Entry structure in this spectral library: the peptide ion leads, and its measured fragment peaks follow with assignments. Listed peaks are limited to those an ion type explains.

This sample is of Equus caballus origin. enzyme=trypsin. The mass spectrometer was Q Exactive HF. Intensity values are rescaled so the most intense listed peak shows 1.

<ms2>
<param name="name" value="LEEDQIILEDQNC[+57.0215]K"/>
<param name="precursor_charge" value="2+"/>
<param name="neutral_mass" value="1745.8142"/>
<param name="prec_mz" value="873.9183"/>
<mz>1019.4876 906.3978 793.3137 664.2715 615.2621 549.2431 532.2186 531.2350 487.2023 486.2191 421.1872 404.1615 373.1358 372.1774 357.1772 355.1254 307.1438 259.0945 244.0931 243.1340 242.1495 227.1756 215.1399</mz>
<h>0.95 0.87 0.50 0.56 0.22 0.35 0.21 0.19 0.12 0.16 0.22 0.14 0.44 0.17 0.12 0.43 0.19 0.10 0.61 1.00 0.10 0.12 0.71</h>
<ion>"y8" "y7" "y6" "y5" "b5" "y4" "y4-NH3" "y4-H2O" "b4" "int. EDQI" "y3" "y3-NH3" "int. EDQ" "b3" "int. DQI" "int. EDQ-H2O" "y2" "int. EE" "int. DQ" "b2" "int. QI" "int. II" "a2"</ion>
</ms2>
Confidence: very high, 99%